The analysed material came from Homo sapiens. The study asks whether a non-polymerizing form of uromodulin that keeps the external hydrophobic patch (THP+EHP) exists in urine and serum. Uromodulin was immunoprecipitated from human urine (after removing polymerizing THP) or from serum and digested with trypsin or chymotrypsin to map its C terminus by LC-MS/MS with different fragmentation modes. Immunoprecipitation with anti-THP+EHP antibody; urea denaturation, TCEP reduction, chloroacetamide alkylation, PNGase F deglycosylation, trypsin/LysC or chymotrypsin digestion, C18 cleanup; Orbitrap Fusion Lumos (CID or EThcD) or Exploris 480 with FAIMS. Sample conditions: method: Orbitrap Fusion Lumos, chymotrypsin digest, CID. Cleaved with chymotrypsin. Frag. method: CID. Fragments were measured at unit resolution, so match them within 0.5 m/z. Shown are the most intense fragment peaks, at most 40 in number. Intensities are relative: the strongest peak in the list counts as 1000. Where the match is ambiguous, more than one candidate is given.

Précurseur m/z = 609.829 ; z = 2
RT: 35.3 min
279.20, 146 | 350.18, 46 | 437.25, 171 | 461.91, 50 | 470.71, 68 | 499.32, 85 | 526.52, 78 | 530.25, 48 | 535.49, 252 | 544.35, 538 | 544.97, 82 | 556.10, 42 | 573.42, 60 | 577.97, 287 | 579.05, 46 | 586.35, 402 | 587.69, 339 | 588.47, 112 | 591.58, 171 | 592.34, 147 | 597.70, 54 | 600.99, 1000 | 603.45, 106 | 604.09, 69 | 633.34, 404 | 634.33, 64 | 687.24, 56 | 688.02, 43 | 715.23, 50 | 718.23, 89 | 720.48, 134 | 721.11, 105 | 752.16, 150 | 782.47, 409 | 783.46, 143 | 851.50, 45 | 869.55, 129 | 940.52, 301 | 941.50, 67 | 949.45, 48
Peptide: LRQTSPVSAM[+15.9949]L
Confidence: firm
Lower-ranked matches: n/a
Calculated mass: 1217.6438 Da
Explained intensity: 62%
Backbone bonds with an ion: 6 of 10
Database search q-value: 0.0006
Taxon: Homo sapiens
Measured neutral mass: 1217.643 Da
Order not fixed by the main ion series: L1-R2, Q3-T4, P6-V7, M10-L11
Matched peaks:
600.99,p-H2O++
544.35,b10++ or y10-H2O++
782.47,b7
633.34,y6
586.35,b5
940.52,b9
437.25,y4
279.20,y2
783.46,b7 13C
720.48,y7
869.55,b8
499.32,b4
941.50,b9 13C
634.33,y6 13C
949.45,y9
350.18,y3
851.50,b8-H2O